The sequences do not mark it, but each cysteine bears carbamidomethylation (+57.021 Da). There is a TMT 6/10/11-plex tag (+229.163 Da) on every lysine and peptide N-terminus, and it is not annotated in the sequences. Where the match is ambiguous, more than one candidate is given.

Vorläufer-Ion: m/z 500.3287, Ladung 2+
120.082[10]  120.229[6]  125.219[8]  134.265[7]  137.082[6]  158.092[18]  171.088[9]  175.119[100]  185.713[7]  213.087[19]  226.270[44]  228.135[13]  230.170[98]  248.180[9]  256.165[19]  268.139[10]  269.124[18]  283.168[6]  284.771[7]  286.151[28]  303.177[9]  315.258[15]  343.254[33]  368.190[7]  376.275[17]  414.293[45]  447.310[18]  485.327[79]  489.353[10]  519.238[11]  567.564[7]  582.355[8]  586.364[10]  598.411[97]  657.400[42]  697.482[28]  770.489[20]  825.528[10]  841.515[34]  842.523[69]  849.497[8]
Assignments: {"y1": 175.12, "intact tag": 230.17, "b4": 598.41, "b3": 485.33, "b2": 414.29, "y6": 657.40, "b1": 343.25, "b5": 697.48, "y2-NH3": 286.15, "internal AAL": 256.17, "y1-NH3": 158.09, "a1": 315.26, "internal VQ": 228.14, "b6": 825.53, "y5": 586.36, "y2": 303.18}
ID: LAALVQR
Assignment confidence: 98%
Lower-ranked matches: none
Chemical formula: C42[13C]4H83N12[15N]O11 | Monoisotopic mass: 998.6440 Da | Error: -1.1 ppm | Explained intensity: 63% | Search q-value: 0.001 | Measured neutral mass: 998.643 Da

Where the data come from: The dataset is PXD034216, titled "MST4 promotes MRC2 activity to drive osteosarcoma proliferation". The sample material stems from Homo sapiens. Experimental condition: strain: SaOS-2; material: osteosarcoma cells; tmt mix: MST4 overexpression and empty vector control, three replicates each. Proteins were digested with trypsin. Fragmentation by HCD; spectra measured on Orbitrap Fusion.